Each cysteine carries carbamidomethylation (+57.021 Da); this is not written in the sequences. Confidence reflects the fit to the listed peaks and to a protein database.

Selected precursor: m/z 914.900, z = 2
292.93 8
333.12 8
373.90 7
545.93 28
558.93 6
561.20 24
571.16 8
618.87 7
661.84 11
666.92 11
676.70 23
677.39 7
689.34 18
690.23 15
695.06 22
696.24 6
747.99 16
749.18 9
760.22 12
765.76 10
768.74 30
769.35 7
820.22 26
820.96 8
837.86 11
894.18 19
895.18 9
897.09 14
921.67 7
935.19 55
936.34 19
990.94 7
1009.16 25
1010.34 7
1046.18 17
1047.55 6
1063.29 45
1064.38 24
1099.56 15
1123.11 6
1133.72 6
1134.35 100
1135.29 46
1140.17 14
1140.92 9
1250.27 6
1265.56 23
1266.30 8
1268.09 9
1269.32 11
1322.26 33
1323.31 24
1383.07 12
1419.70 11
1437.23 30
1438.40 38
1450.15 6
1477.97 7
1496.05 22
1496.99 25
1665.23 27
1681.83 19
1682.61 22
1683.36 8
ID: EYVDGMAQDMQDLWK, probability 0.99
Modifications: none | Molecular formula: C79H117N19O27S2 | Calculated mass: 1827.7808 Da | Explained intensity: 63% | Bond coverage: 11 of 14 | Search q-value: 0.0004 | Measured neutral mass: 1827.785 Da
Fragment annotation:
292.93	b2
333.12	y2
373.90	b3-H2O
545.93	b5-H2O
561.20	y4
661.84	y11++
689.34	y5
695.06	b6
696.24	b6 isotope
747.99	b7-H2O
749.18	b7-H2O isotope
768.74	y13++
820.22	y6
894.18	b8
895.18	b8 isotope
935.19	y7
936.34	y7 isotope
1009.16	b9
1010.34	b9 isotope
1063.29	y8
1064.38	y8 isotope
1123.11	b10-NH3
1134.35	y9
1135.29	y9 isotope
1140.17	b10
1250.27	b11-H2O
1265.56	y10
1268.09	b11
1322.26	y11
1323.31	y11 isotope
1437.23	y12

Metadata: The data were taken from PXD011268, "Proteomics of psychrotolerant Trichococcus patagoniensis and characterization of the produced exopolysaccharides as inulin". The sample was sourced from Trichococcus patagoniensis. Sample details: strain: DSM 18806T; material: cells; treatment: growth at 30 °C; extract: French press lysate, in-gel tryptic digest; fraction: gel slice a. Peptides were produced with trypsin as the protease. Instrument and fragmentation method: LTQ Orbitrap, CID. Low-resolution MS/MS; allow 0.5 m/z on fragment masses.